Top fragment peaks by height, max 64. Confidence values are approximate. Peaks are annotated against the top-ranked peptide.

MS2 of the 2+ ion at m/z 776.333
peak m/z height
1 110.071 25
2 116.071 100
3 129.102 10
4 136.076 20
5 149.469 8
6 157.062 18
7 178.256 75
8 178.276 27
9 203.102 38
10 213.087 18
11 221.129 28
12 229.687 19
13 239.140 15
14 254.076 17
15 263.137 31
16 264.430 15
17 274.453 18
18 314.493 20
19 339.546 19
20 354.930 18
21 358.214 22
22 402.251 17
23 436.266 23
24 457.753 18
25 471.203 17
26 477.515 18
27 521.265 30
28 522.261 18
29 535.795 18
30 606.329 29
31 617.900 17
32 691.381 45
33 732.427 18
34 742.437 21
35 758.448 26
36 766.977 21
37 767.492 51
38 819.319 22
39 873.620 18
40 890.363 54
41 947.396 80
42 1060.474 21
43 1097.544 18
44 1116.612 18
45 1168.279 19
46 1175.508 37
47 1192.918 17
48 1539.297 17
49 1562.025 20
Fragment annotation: immonium H at 110.071; y1 at 116.071; y2 at 203.102; b8 at 819.319; b9 at 890.363; b10 at 947.396; b11 at 1060.474; b12 at 1175.508
Rank 1: MMHGGTGFAGIDSSSP [0.90]
Mods: none
Formula: C64H98N18O23S2
Theoretical neutral mass: 1550.6494 Da
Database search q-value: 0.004
Protein match: Poly(rC)-binding protein 1 (PCBP1, Q15365)
Residues: 250-265

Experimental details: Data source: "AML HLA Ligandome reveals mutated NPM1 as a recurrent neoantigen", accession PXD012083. This sample is of Homo sapiens origin. The sample: clinical group: acute myeloid leukemia; extract: HLA-bound peptides (immunoprecipitation). The peptides under study were measured in the absence of a protease digestion step. Fragmentation technique: HCD.